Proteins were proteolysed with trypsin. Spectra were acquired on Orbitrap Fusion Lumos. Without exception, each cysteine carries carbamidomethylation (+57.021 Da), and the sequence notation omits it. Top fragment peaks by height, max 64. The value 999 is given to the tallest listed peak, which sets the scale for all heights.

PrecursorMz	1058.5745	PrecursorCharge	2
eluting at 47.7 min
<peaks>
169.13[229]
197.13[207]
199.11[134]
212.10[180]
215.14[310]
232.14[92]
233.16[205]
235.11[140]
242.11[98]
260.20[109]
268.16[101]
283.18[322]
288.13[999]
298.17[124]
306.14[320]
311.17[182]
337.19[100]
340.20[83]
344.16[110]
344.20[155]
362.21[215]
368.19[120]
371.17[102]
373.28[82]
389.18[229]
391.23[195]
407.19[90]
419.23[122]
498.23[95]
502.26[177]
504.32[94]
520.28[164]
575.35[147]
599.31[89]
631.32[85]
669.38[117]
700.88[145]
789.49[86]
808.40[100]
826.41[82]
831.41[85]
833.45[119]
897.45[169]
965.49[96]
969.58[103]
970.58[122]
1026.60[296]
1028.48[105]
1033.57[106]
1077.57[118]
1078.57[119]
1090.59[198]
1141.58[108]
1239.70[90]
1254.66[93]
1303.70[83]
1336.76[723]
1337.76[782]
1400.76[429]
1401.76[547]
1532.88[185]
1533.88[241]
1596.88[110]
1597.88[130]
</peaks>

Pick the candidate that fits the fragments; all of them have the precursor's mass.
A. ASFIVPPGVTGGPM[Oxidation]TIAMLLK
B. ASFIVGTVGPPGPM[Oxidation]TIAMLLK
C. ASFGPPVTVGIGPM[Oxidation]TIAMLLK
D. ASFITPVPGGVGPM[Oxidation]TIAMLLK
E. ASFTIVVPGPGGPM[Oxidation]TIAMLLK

ASFITPVPGGVGPM[Oxidation]TIAMLLK (D).

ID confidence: high, 99%
Fragment assignments:
212.10	int. PGG
260.20	y2
288.13	b3-H2O
298.17	int. TPV
306.14	b3
311.17	int. VPGG
344.20	int. FIT-H2O
362.21	int. FIT
368.19	int. PGGVG
373.28	y3
391.23	a4
419.23	b4
502.26	b5-H2O
504.32	y4
520.28	b5
575.35	y5
599.31	b6-H2O
700.88	y14++
789.49	y7
969.58	y9-CH4SO
970.58	y9-CH4SO isotope
1026.60	y10-CH4SO
1033.57	y9
1090.59	y10
1303.70	y13
1336.76	y14-CH4SO
1337.76	y14-CH4SO isotope
1400.76	y14
1401.76	y14 isotope
1532.88	y16-CH4SO
1533.88	y16-CH4SO isotope
1596.88	y16
1597.88	y16 isotope